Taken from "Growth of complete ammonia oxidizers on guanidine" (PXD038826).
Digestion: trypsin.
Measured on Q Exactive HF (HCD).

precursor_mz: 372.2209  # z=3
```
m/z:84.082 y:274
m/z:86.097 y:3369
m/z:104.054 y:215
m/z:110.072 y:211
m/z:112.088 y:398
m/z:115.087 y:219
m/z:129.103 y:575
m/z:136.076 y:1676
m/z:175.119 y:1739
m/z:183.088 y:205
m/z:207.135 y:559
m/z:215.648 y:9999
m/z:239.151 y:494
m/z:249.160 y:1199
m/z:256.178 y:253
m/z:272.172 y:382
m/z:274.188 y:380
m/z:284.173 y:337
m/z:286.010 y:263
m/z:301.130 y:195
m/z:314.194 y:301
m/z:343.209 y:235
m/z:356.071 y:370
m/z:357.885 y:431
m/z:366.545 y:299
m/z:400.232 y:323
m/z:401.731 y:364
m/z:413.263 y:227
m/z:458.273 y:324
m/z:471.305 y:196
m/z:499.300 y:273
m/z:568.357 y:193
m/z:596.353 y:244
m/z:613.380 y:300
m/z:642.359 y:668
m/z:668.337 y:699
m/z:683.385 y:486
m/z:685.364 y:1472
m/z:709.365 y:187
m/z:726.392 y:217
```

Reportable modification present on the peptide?
Yep: carbamylation on the N-terminus.

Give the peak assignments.
175.119: y1 +R; 215.648: y3^2 +VR; 401.731: y7^2; 458.273: y8^2 +L; 400.232: b3 +(carb)-RLS; 499.300: b4 +V; 685.364: b6 +AD; 314.194: y2-NH3; 413.263: y3-NH3; 207.135: y3-NH3^2; 668.337: b6-NH3; 471.305: a4; 366.545: p-NH3^3; 256.178: int. VR; 86.097: Imm-L/I; 112.088: Imm-R-NH3

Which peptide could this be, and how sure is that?
1. (carb)-RLSVADVRR (prob. 85%)

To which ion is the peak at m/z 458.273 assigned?
m/z 458.273: y8^2, the last 8 residues (LSVADVRR), charge 2+.

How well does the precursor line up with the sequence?
Against the calculated m/z of 372.2195, the error is +3.7 ppm.